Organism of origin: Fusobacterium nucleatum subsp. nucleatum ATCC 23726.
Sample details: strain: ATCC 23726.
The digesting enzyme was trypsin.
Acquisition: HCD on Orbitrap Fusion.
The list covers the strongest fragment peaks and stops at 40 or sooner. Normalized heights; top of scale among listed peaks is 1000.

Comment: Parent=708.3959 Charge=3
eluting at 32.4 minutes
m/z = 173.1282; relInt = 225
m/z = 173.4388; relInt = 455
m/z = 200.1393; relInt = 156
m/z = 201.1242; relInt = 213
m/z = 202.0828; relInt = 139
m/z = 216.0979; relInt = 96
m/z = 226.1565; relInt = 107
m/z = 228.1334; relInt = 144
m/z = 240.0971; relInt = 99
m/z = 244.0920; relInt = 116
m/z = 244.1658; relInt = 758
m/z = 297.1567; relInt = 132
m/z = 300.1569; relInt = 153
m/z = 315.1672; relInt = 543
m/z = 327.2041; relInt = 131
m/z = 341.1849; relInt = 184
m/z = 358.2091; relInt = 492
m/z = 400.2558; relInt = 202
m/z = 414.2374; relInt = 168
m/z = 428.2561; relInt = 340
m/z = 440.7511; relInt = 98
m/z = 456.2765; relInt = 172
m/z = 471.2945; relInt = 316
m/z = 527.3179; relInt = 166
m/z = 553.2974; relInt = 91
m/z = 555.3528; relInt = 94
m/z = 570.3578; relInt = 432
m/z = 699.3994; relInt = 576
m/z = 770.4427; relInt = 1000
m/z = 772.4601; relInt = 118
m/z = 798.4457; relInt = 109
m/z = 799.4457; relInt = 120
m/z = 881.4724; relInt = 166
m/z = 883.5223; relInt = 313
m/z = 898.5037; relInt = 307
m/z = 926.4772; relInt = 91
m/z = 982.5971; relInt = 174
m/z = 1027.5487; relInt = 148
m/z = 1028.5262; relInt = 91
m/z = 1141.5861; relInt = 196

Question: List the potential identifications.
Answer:
1. ISNIVKDLVNEQAEVLNPK	confident, 99%

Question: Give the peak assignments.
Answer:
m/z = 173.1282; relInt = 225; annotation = a2
m/z = 173.4388; relInt = 455; annotation = none
m/z = 200.1393; relInt = 156; annotation = NI-CO internal
m/z = 201.1242; relInt = 213; annotation = b2
m/z = 202.0828; relInt = 139; annotation = SN internal
m/z = 216.0979; relInt = 96; annotation = NE-CO internal
m/z = 226.1565; relInt = 107; annotation = y2-H2O
m/z = 228.1334; relInt = 144; annotation = NI internal
m/z = 240.0971; relInt = 99; annotation = none
m/z = 244.0920; relInt = 116; annotation = NE internal
m/z = 244.1658; relInt = 758; annotation = y2
m/z = 297.1567; relInt = 132; annotation = b3-H2O
m/z = 300.1569; relInt = 153; annotation = AEV internal
m/z = 315.1672; relInt = 543; annotation = b3
m/z = 327.2041; relInt = 131; annotation = NIV internal
m/z = 341.1849; relInt = 184; annotation = y3-NH3
m/z = 358.2091; relInt = 492; annotation = y3
m/z = 400.2558; relInt = 202; annotation = a4
m/z = 414.2374; relInt = 168; annotation = SNIV internal
m/z = 428.2561; relInt = 340; annotation = b4
m/z = 440.7511; relInt = 98; annotation = y8-H2O(2+)
m/z = 456.2765; relInt = 172; annotation = none
m/z = 471.2945; relInt = 316; annotation = y4
m/z = 527.3179; relInt = 166; annotation = b5
m/z = 553.2974; relInt = 91; annotation = none
m/z = 555.3528; relInt = 94; annotation = none
m/z = 570.3578; relInt = 432; annotation = y5
m/z = 699.3994; relInt = 576; annotation = y6
m/z = 770.4427; relInt = 1000; annotation = b7
m/z = 772.4601; relInt = 118; annotation = none
m/z = 798.4457; relInt = 109; annotation = none
m/z = 799.4457; relInt = 120; annotation = none
m/z = 881.4724; relInt = 166; annotation = y8-NH3
m/z = 883.5223; relInt = 313; annotation = b8
m/z = 898.5037; relInt = 307; annotation = y8
m/z = 926.4772; relInt = 91; annotation = none
m/z = 982.5971; relInt = 174; annotation = b9
m/z = 1027.5487; relInt = 148; annotation = y9
m/z = 1028.5262; relInt = 91; annotation = none
m/z = 1141.5861; relInt = 196; annotation = y10

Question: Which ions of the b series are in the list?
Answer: b2, b3, b4, b5, b7, b8 and b9.

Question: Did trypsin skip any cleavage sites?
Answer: 1, located after K6.

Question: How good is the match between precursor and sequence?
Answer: theoretical_mz=708.3951; error=+1.2 ppm.

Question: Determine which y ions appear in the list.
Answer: y2, y3, y4, y5, y6, y8, y9 and y10.